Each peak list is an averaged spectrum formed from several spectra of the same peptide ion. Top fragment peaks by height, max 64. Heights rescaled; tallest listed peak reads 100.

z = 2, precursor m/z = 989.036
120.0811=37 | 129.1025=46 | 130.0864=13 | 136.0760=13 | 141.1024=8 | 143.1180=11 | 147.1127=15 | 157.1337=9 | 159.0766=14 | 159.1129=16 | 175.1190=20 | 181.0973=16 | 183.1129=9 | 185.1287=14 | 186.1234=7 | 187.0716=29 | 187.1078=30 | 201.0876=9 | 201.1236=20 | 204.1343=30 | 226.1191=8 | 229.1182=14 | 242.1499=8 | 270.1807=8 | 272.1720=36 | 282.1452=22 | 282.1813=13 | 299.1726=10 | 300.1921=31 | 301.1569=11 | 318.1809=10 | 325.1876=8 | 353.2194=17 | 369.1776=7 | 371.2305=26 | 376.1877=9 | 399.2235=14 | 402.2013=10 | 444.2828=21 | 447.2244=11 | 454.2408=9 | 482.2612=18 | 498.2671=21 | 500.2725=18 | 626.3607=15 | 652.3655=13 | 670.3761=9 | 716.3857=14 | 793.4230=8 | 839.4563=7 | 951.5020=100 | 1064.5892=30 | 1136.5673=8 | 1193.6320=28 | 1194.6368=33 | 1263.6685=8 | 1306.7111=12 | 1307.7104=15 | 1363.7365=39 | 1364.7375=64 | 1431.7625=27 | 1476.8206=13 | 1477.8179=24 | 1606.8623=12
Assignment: SVLAELGLELPGGN[+0.9840]KPEPR [confident, 99%]
Modified residues: deamidation on N14 | Molecular formula: C87H145N23O29 | Calculated mass: 1976.0579 Da | Bonds covered: 11 of 18
Explained peaks: y(1) 175.12 | y(2) 272.17 | y(4) 498.27 | y(5) 626.36 | y(11) 1194.64 | y(12) 1307.71 | y(13) 1364.74 | y(14) 1477.82 | y(15) 1606.86 | y(16)++ 839.46 | b(2) 187.11 | b(3) 300.19 | b(4) 371.23 | b(5) 500.27 | b(7) 670.38 | b(3)-H2O 282.18 | b(4)-H2O 353.22 | b(5)-H2O 482.26 | b(7)-H2O 652.37 | a(2) 159.11 | LPGG internal 325.19

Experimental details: Sample origin: Escherichia coli. Fragmentation technique: HCD.